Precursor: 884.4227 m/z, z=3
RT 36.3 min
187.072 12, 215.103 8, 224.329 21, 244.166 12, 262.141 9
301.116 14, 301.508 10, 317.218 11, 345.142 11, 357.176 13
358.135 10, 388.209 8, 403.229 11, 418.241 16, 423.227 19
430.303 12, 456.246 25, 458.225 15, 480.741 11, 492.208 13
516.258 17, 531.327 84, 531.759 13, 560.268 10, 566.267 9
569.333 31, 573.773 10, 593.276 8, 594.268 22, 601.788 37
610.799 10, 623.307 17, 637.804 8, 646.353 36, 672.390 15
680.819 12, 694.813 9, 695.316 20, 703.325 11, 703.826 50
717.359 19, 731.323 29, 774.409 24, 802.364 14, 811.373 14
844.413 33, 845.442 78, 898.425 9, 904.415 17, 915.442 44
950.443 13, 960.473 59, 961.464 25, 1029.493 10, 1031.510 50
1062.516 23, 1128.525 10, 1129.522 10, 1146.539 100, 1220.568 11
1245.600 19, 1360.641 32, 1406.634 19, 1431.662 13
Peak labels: y2 +DK = 262.141 | y3 +R = 418.241 | y4 +I = 531.327 | y5 +D = 646.353 | y6 +Q = 774.409 | y7 +A = 845.442 | y7++ = 423.227 | y8 +D = 960.473 | y8++ = 480.741 | y9 +A = 1031.510 | y9++ = 516.258 | y10 +D = 1146.539 | y10++ = 573.773 | y11 +V = 1245.600 | y11++ = 623.307 | y12 +D = 1360.641 | y12++ = 680.819 | y13 +A = 1431.662 | y17++ = 904.415 | y19++ +HI = 1029.493 | b3 +NGE = 301.116 | b4 +G = 358.135 | b6 +VH = 594.268 | b7 +H = 731.323 | b8 +I = 844.413 | b9 +A = 915.442 | b9++ = 458.225 | b10 +F = 1062.516 | b10++ = 531.759 | b11++ +G = 560.268 | b12 +T = 1220.568 | b12++ = 610.799 | b14 +AD = 1406.634 | b14++ = 703.826 | y10-H2O = 1128.525 | y10-NH3 = 1129.522 | b9-NH3 = 898.425 | b12-H2O++ = 601.788 | b13-NH3++ = 637.804 | b14-H2O++ = 694.813 | b14-NH3++ = 695.316 | b16-NH3++ = 802.364 | a6 = 566.267 | a7 = 703.325 | GE internal = 187.072 | DV internal = 215.103 | GTAD internal = 345.142 | QDI internal = 357.176 | HHI internal = 388.209
Interpretation: NGEGVHHIAFGTADVDADAQDIRDK
Confidence: 0.99
Chemical formula: C111H171N35O41 | Monoisotopic mass: 2650.2372 Da | Precursor error: +3.4 ppm | Bond coverage: 20 of 24 | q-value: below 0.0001 | Protein's organism: Streptomyces peucetius | Residues whose order the peaks leave open: N1-E3, V5-H6, D24-K25

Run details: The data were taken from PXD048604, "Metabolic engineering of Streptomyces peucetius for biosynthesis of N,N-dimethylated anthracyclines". The sample derives from Streptomyces peucetius subsp. caesius. For digestion, trypsin was used. Run on Q Exactive HF, fragmented with HCD.